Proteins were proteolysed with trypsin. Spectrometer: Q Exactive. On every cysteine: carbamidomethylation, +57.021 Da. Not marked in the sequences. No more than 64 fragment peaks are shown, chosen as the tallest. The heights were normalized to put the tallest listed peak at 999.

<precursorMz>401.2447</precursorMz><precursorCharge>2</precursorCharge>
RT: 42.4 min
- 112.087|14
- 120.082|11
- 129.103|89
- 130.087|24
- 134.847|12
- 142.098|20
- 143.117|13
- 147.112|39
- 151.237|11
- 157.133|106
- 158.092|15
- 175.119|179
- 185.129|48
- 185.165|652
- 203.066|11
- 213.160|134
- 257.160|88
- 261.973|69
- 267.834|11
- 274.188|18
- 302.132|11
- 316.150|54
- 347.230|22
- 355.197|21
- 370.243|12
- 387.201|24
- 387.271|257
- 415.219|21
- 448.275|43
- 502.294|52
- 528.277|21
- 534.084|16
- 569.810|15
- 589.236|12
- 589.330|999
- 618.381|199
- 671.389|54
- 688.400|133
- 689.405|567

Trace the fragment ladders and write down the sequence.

A precursor at m/z 401.2447 with charge 2+ means a neutral mass of 800.475 Da.

Starting from water plus a proton (19.018), the y series reads from the C-terminus:
y1 175.119: +156.101 = R
y2 274.188: +99.069 = V
y3 387.271: +113.083 = L/I
y4 502.294: +115.023 = D
y5 589.330: +87.036 = S
y6 688.400: +99.070 = V
What is left from the last y ion to MH+: 113.08 = L/I

b ions: N-terminus first, starting mass one proton (1.007):
b2 213.160: +212.153 = a gap that may be L/I + V (this step gives no order)
b4 415.219: +202.059 = a gap that may be A + M, or D + S (this step gives no order)
Difference between MH+ less water and the last b ion: 368.25 = an unresolved gap

Matched peptide: IVSDIVR. Calculated mass: 800.476 Da. The steps do not tell L from I, so the letters chosen there are not shown by the ladders.

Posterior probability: 0.99
Peak identities: 112.087 [imm. R-NH3], 158.092 [y1-NH3], 175.119 [y1], 185.165 [a2], 203.066 [SD internal], 213.160 [b2], 257.160 [y2-NH3], 274.188 [y2], 302.132 [VSD internal], 316.150 [SDI internal], 370.243 [y3-NH3], 387.271 [y3], 415.219 [b4], 502.294 [y4], 589.330 [y5], 688.400 [y6]